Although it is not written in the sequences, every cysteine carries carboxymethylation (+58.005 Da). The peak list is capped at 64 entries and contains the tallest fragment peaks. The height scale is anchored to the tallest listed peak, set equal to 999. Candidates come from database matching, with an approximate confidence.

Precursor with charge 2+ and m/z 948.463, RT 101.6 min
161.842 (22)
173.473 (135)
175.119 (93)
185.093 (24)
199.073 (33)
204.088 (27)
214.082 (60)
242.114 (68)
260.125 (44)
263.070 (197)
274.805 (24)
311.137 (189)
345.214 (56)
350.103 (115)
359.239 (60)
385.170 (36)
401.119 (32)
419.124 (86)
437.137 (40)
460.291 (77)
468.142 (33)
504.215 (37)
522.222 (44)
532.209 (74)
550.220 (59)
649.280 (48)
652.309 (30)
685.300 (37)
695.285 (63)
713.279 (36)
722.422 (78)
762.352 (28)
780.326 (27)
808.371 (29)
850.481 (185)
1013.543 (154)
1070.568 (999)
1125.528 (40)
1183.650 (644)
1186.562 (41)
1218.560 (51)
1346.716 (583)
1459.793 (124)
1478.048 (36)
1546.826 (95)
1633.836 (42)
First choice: M(ox)DSSLYLGYQYVTALR, secure
Chemical formula: C85H130N20O27S | Monoisotopic mass: 1894.9135 Da | Intensity explained: 75% | Bonds covered: 12 of 15 | Neutral mass: 1894.911 Da
Explained peaks: 175.119 y1, 199.073 b2-CH4SO, 263.070 b2, 350.103 b3, 359.239 y3, 419.124 b4-H2O, 437.137 b4, 460.291 y4, 522.222 a5, 532.209 b5-H2O, 550.220 b5, 713.279 b6, 722.422 y6, 850.481 y7, 1013.543 y8, 1070.568 y9, 1183.650 y10, 1346.716 y11, 1459.793 y12, 1546.826 y13

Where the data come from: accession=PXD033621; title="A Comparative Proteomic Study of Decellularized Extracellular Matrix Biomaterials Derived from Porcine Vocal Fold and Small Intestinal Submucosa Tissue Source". Sample from Sus scrofa. Recorded for this sample: material: vocal fold; treatment: decellularized. Peptides were produced with trypsin as the protease. Instrument of acquisition: Orbitrap Fusion.